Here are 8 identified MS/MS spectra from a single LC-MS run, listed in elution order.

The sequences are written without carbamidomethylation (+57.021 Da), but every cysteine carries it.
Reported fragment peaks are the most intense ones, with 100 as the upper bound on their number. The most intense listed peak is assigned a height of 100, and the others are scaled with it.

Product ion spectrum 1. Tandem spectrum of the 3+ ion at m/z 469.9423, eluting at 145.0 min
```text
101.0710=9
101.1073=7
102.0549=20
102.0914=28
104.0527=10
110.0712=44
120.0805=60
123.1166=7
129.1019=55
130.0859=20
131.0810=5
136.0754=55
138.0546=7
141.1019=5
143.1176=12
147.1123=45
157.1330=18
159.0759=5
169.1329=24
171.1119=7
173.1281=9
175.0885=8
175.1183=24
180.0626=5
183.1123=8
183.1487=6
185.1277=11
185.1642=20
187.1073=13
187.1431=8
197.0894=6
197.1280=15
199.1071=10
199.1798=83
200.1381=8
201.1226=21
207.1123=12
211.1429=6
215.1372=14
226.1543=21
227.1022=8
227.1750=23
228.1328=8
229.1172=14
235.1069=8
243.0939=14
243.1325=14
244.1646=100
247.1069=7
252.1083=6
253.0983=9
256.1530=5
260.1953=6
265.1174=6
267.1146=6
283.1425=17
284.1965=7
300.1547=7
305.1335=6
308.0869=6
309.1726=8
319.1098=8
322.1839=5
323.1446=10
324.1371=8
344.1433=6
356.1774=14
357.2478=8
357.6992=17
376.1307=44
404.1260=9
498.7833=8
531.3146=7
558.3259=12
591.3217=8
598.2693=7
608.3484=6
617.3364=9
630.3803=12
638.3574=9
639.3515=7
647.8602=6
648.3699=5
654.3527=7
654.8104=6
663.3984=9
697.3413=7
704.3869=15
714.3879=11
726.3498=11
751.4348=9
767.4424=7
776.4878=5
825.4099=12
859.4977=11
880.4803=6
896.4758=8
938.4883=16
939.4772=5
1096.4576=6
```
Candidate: LLANHFQVQIPK
Confidence: 99%
Theoretical neutral mass: 1406.8034 Da; Protein's organism: Danio rerio
Ions assigned: immonium Q (101.0710) | immonium K (101.1073) | immonium H (110.0712) | immonium F (120.0805) | y1-H2O (129.1019) | y1-NH3 (130.0859) | y1 (147.1123) | a2 (199.1798) | y2-H2O (226.1543) | b2 (227.1750) | y2 (244.1646) | int(ANH) (323.1446) | y3 (357.2478) | y8^2 (498.7833) | y10^2 (591.3217) | y11-NH3^2 (639.3515) | y11^2 (647.8602) | y7 (859.4977)

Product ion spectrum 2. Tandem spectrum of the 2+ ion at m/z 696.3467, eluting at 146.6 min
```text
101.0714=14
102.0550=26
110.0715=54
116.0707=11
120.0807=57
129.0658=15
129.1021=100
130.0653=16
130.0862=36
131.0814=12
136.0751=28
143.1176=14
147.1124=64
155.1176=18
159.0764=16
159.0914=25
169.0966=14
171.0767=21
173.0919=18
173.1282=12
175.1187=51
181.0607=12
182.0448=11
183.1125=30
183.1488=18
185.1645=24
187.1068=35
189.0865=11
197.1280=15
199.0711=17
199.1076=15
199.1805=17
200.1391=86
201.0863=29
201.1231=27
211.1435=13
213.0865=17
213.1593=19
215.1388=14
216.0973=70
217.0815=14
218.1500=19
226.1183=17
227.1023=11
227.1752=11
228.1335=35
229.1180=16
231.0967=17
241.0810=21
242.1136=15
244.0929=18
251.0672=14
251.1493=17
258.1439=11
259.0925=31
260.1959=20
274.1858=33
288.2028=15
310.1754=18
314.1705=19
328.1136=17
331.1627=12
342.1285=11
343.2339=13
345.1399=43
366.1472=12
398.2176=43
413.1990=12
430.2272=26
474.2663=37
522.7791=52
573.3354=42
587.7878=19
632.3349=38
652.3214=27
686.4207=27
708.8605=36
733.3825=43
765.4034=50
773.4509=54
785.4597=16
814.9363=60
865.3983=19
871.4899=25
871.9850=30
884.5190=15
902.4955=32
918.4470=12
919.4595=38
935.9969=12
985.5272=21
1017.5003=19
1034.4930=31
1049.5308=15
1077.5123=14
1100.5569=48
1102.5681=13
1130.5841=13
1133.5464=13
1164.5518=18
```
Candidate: NLDM(+15.99)ESIVAEVR
Confidence: 99%
Theoretical neutral mass: 1390.6762 Da; Protein's organism: Danio rerio
Ions assigned: immonium E (102.0550) | y1 (175.1187) | a2 (200.1391) | b2 (228.1335) | y2 (274.1858) | y4 (474.2663) | y5 (573.3354) | y6 (686.4207) | y7 (773.4509) | y8 (902.4955) | y9-CH4SO (985.5272) | y9 (1049.5308) | y10-CH4SO (1100.5569) | y10 (1164.5518)

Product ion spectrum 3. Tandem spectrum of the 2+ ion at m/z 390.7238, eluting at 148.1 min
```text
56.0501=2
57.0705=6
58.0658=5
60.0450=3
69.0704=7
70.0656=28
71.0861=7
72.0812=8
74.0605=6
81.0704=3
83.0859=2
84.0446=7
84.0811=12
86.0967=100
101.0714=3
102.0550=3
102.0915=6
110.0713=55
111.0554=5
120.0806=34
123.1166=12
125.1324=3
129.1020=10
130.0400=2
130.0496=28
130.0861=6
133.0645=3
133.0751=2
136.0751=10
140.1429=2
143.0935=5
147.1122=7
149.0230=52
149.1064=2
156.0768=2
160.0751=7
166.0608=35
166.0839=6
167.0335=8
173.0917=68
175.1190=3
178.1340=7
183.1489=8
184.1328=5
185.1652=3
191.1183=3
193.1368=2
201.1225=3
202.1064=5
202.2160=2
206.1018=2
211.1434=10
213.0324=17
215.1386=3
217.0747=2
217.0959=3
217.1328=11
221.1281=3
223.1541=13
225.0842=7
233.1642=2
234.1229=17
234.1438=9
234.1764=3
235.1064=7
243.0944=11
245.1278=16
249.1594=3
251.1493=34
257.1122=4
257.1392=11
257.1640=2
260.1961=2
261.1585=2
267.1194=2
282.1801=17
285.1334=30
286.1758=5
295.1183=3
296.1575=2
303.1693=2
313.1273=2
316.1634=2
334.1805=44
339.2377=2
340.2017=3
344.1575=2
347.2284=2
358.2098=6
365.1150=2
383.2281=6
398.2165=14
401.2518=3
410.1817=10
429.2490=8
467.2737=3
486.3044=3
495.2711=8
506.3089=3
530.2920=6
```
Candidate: LTAPHNK
Confidence: 98%
Theoretical neutral mass: 779.4290 Da
Ions assigned: immonium P (70.0656) | immonium T (74.0605) | immonium K-NH3 (84.0811) | immonium L/I (86.0967) | immonium H (110.0713) | y1-H2O (129.1020) | y1-NH3 (130.0861) | y1 (147.1122) | b2 (215.1386) | y2 (261.1585) | b3 (286.1758) | y6^2 (334.1805) | b4 (383.2281) | y3 (398.2165) | y4 (495.2711)

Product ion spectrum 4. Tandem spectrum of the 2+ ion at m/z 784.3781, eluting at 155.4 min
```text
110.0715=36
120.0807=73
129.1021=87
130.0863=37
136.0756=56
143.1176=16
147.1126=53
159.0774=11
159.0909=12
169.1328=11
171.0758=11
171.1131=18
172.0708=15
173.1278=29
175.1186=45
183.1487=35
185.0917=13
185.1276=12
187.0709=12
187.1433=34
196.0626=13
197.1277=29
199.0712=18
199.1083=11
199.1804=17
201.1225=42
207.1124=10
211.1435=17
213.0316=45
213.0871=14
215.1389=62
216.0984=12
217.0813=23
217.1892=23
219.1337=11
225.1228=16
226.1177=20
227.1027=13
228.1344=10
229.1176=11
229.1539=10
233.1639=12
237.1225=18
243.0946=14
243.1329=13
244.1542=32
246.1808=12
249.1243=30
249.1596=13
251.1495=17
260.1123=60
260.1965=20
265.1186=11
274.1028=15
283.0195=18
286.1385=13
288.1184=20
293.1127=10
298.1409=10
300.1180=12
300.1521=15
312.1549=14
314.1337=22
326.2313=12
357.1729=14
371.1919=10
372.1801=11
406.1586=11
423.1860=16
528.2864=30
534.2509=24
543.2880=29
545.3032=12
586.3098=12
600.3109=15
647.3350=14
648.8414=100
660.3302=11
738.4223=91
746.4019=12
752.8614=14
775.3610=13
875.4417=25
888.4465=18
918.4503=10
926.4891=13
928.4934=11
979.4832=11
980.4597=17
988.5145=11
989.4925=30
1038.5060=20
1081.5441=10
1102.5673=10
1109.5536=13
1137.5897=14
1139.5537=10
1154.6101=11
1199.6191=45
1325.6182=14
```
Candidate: ELSEAYEVLSDANK
Confidence: 99%
Theoretical neutral mass: 1566.7413 Da; Protein's organism: Danio rerio
Ions assigned: y1-H2O (129.1021) | y1-NH3 (130.0863) | immonium Y (136.0756) | y1 (147.1126) | a2 (215.1389) | b2-H2O (225.1228) | b2 (243.1329) | b3-H2O (312.1549) | y5 (534.2509) | y6 (647.3350) | y7 (746.4019) | y8 (875.4417) | y9 (1038.5060) | y10 (1109.5536) | y12 (1325.6182)

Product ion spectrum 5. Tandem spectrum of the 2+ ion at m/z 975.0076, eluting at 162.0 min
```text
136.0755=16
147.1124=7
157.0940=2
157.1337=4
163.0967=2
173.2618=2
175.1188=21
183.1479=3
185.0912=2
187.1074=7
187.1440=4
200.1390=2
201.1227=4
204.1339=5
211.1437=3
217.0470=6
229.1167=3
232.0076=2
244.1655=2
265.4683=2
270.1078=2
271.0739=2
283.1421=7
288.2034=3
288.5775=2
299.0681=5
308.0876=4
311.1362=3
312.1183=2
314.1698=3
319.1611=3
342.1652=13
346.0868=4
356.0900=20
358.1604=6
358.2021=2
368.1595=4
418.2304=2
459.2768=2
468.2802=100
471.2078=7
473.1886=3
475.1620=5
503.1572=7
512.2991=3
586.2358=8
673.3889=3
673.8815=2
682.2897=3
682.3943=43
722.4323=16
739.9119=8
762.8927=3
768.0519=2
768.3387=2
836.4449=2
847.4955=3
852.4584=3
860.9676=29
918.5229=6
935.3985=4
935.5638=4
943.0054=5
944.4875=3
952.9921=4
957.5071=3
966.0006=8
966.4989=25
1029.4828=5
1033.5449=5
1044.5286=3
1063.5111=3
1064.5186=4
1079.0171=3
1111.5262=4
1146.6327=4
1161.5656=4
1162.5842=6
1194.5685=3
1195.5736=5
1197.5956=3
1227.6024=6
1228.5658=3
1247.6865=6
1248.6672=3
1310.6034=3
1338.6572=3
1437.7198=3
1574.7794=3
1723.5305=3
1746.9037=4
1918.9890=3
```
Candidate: (+42.01)-ADLEDVTLDGRPLHSLR
Confidence: 99%
Theoretical neutral mass: 1948.0014 Da; Protein's organism: Danio rerio
Ions assigned: y1 (175.1188) | int(PL-CO) (183.1479) | int(VT) (201.1227) | int(PL) (211.1437) | int(DL) (229.1167) | y2 (288.2034) | a3 (314.1698) | b3 (342.1652) | int(DLE) (358.1604) | y8-H2O^2 (459.2768) | y8^2 (468.2802) | b4 (471.2078) | int(DLED) (473.1886) | y4 (512.2991) | b5 (586.2358) | y12-H2O^2 (673.3889) | y12-NH3^2 (673.8815) | y12^2 (682.3943) | y6 (722.4323) | y13^2 (739.9119) | b7-H2O (768.3387) | y15-NH3^2 (852.4584) | y15^2 (860.9676) | y8-NH3 (918.5229) | y8 (935.5638) | prec-H2O^2 (966.0006) | prec-NH3^2 (966.4989) | y9-NH3 (1033.5449) | y10-NH3 (1146.6327) | y11-NH3 (1247.6865) | b13 (1437.7198) | b14 (1574.7794)

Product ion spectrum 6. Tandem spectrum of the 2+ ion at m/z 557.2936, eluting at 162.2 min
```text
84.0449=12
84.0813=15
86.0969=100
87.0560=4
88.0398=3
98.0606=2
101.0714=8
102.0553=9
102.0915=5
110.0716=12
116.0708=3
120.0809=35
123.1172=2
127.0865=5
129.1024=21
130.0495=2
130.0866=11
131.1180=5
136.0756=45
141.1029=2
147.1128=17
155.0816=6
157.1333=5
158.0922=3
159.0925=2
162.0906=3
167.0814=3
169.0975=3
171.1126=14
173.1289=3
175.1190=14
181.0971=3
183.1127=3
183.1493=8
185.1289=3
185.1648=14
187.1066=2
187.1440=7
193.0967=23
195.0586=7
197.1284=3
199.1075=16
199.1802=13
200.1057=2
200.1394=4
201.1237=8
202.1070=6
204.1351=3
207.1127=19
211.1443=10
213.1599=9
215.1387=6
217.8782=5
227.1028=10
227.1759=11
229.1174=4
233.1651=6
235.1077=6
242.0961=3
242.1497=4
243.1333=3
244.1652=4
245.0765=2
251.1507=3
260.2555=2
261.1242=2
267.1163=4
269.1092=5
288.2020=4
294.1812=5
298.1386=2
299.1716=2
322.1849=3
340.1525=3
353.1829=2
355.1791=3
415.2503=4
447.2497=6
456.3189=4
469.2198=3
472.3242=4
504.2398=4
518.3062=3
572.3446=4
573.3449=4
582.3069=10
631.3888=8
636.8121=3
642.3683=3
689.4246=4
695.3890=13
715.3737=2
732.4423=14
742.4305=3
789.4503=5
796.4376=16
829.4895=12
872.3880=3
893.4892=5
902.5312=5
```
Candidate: GYPTLLM(+15.99)FR
Confidence: 99%
Theoretical neutral mass: 1112.5689 Da; Protein's organism: Danio rerio
Ions assigned: immonium L/I (86.0969) | immonium F (120.0809) | immonium Y (136.0756) | y1-NH3 (158.0922) | y1 (175.1190) | a2 (193.0967) | y2 (322.1849) | y7-CH4SO^2 (415.2503) | y7^2 (447.2497) | y3 (469.2198) | y4-CH4SO (518.3062) | y4 (582.3069) | y5-CH4SO (631.3888) | y5 (695.3890) | y6-CH4SO (732.4423) | y6 (796.4376) | y7-CH4SO (829.4895) | y7 (893.4892)

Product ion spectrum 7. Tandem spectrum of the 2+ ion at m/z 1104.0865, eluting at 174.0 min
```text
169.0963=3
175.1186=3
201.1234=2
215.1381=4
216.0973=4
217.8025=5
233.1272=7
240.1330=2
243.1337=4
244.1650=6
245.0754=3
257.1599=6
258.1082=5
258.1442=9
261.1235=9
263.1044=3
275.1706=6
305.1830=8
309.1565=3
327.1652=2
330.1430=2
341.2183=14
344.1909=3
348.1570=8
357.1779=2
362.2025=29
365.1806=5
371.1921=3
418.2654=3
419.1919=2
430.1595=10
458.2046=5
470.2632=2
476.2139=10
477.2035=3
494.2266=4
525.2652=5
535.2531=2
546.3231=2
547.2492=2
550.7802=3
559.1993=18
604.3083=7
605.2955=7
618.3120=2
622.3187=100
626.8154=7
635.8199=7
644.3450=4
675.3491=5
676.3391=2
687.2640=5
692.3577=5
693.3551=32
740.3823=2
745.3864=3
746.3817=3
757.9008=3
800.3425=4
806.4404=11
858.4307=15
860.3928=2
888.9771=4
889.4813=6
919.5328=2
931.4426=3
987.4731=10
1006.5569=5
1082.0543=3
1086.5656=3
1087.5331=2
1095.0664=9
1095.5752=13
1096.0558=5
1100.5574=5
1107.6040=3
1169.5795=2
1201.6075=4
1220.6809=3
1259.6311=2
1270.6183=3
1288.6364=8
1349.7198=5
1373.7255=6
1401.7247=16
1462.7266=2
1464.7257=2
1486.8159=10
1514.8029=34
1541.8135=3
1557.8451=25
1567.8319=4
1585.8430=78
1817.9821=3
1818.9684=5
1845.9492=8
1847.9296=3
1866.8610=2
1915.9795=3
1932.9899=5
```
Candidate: TSLEGRVDELTSLLAPYSQK
Confidence: 99%
Theoretical neutral mass: 2206.1481 Da; Protein's organism: Danio rerio
Ions assigned: int(AP) (169.0963) | int(SL) (201.1234) | int(LT) (215.1381) | int(SQ) (216.0973) | int(PY-CO) (233.1272) | int(LE) (243.1337) | int(DE) (245.0754) | y2-H2O (257.1599) | y2-NH3 (258.1442) | int(PY) (261.1235) | y2 (275.1706) | int(PYS-H2O) (330.1430) | y3-H2O (344.1909) | int(PYS) (348.1570) | y3 (362.2025) | int(APYS) (419.1919) | int(PYSQ) (476.2139) | y4 (525.2652) | b10^2 (550.7802) | y5-H2O (604.3083) | y5-NH3 (605.2955) | y5 (622.3187) | b12-H2O^2 (635.8199) | y6-H2O (675.3491) | b13-H2O^2 (692.3577) | y6 (693.3551) | b14^2 (757.9008) | y7 (806.4404) | b8 (858.4307) | y16^2 (888.9771) | y16^2 isotope (889.4813) | b9 (987.4731) | y9 (1006.5569) | prec-H2O^2 (1095.0664) | prec-NH3^2 (1095.5752) | b10 (1100.5574) | y10 (1107.6040) | b11 (1201.6075) | y11 (1220.6809) | b12-H2O (1270.6183) | b12 (1288.6364) | y12 (1349.7198) | a13 (1373.7255) | b13 (1401.7247) | a14 (1486.8159) | b14 (1514.8029) | a15 (1557.8451) | b15-H2O (1567.8319) | b15 (1585.8430) | b17 (1845.9492) | b18 (1932.9899)

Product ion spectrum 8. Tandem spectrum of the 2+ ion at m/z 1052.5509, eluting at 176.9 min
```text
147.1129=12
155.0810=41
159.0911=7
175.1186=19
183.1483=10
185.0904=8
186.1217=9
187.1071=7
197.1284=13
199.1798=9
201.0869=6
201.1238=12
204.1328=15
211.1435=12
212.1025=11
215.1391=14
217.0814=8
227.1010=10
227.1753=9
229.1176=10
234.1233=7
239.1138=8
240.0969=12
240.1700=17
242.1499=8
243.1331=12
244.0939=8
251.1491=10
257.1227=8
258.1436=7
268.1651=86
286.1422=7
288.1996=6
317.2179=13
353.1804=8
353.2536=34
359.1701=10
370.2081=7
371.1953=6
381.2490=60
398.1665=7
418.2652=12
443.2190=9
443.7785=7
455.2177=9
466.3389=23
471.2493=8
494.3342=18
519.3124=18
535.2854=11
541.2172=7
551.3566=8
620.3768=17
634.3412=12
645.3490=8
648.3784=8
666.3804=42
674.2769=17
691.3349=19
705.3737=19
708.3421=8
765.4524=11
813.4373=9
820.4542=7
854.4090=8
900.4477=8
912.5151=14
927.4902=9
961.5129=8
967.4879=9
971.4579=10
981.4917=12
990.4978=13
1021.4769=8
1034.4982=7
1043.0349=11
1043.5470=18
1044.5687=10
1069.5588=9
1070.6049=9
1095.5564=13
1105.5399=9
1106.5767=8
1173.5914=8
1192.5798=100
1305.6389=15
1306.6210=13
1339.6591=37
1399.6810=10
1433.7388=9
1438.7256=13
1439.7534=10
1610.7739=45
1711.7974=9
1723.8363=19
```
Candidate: PGILLGDVFPNFEADTTIGK
Confidence: 99%
Theoretical neutral mass: 2103.0888 Da; Protein's organism: Danio rerio
Ions assigned: y1 (147.1129) | b2 (155.0810) | y2-H2O (186.1217) | y2-NH3 (187.1071) | int(TI-H2O) (197.1284) | int(IL-CO) (199.1798) | int(EA) (201.0869) | y2 (204.1328) | int(PN) (212.1025) | int(TI) (215.1391) | int(DT) (217.0814) | int(IL) (227.1753) | a3 (240.1700) | b3 (268.1651) | y3 (317.2179) | a4 (353.2536) | int(FPN) (359.1701) | b4 (381.2490) | y4 (418.2652) | a5 (466.3389) | b5 (494.3342) | y5 (519.3124) | b6 (551.3566) | y6 (634.3412) | b7-H2O (648.3784) | b7 (666.3804) | int(PNFEAD) (674.2769) | y7 (705.3737) | b8 (765.4524) | b9 (912.5151) | y9 (981.4917) | prec-H2O^2 (1043.5470) | b11-NH3 (1106.5767) | y11 (1192.5798) | y12 (1339.6591) | y13 (1438.7256) | y15 (1610.7739) | y16 (1723.8363)

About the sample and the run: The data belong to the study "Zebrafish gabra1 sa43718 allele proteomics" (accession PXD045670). Species: Danio rerio. The sample: material: whole brain homogenate. The digesting enzyme was trypsin. Acquired on Q Exactive.